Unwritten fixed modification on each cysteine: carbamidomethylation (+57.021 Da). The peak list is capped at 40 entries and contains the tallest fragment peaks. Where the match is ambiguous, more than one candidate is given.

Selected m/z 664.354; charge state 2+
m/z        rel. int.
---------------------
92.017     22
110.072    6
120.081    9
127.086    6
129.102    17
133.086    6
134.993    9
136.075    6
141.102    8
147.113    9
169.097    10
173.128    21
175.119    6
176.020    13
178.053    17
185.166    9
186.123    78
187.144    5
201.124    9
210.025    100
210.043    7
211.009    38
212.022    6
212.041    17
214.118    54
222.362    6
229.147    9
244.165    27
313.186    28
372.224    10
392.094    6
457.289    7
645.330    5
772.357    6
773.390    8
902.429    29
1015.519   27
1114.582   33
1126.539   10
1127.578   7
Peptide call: NVVIEQSWGAPK [firm, 99%]
Matched intensity: 49%
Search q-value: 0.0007
Precursor neutral mass: 1326.693 Da
Order not fixed by the main ion series: N1-V2, S7-W8, G9-A10
Peak identities: 186.123 a2 | 214.118 b2 | 1114.582 y10 | 902.429 y8 | 313.186 b3 | 244.165 y2 | 1015.519 y9 | 129.102 y1-H2O | 169.097 internal AP | 372.224 y4 | 147.113 y1 | 773.390 y7 | 141.102 internal AP-CO | 645.330 y6

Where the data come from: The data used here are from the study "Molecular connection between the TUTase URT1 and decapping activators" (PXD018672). The sample originates from Arabidopsis thaliana. Proteolytic enzyme: trypsin.